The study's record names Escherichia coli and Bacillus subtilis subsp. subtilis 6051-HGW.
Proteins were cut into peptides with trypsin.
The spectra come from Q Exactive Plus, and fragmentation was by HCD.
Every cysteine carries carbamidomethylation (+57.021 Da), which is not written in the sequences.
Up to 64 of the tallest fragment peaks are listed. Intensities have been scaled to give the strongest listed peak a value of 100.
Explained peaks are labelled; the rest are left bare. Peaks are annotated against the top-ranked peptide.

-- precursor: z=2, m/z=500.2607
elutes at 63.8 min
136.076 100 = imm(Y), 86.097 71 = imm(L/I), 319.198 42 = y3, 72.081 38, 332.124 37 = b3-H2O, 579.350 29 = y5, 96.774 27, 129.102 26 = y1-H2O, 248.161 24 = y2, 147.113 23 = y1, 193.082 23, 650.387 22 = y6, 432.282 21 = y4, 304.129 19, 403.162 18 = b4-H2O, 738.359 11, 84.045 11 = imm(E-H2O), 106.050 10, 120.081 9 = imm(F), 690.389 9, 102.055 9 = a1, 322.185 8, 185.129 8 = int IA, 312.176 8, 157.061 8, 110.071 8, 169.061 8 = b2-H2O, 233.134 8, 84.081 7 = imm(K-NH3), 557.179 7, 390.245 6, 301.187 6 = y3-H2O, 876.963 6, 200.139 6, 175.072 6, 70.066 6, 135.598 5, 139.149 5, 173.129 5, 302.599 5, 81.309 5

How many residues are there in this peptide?
The peptide is 9 residues long.

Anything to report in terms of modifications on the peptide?
No.

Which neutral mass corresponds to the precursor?
Using (m/z − 1.00728) × 2, the mass is 998.507 Da.

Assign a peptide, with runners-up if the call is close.
EGYAFIATK (confidence 99%)

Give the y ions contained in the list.
y1, y2, y3, y4, y5 and y6.

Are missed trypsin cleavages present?
None were missed.